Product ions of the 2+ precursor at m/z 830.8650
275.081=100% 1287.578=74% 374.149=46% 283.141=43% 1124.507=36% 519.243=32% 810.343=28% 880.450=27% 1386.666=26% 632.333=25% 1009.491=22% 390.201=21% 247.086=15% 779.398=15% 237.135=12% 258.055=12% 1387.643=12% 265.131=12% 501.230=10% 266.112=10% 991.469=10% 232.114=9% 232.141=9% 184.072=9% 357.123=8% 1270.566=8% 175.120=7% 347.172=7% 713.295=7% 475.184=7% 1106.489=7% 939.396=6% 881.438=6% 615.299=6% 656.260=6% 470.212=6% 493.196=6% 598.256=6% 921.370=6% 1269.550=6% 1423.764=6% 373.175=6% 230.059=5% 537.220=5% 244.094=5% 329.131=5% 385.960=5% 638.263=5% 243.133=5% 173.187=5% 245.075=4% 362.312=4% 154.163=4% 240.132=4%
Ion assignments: {"243.133": "internal-IE", "244.094": "internal-EN", "247.086": "a2", "258.055": "b2-NH3", "275.081": "b2", "357.123": "b3-NH3", "373.175": "y3-NH3", "374.149": "b3", "390.201": "y3", "493.196": "internal-DETF", "501.230": "y4-H2O", "519.243": "y4", "537.220": "b4", "615.299": "y5-NH3", "632.333": "y5", "779.398": "y6", "880.450": "y7", "991.469": "y8-H2O", "1009.491": "y8", "1106.489": "y9-H2O", "1124.507": "y9", "1269.550": "y10-H2O", "1270.566": "y10-NH3", "1287.578": "y10", "1386.666": "y11"}
Best candidate: NC(+57.02)VYDETFIENEK [99%]
PTMs: carbamidomethylation on C2 | Elemental formula: C71H105N17O27S | Calculated monoisotopic mass: 1659.7087 Da | Error: +4.1 ppm | Measured neutral mass: 1659.715 Da | Order not shown by the fragments: N1-C2, N11-K13

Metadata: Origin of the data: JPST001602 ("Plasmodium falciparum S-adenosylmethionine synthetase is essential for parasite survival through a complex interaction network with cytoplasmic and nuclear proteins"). Experimental condition: organism: Plasmodium falciparum; strain: NF54; extract: streptavidin pull-down of biotinylated proteins; method: nanoLC-MS/MS Orbitrap Exploris 480 DDA positive mode. Proteins were digested with trypsin. Fragment ions were generated by HCD.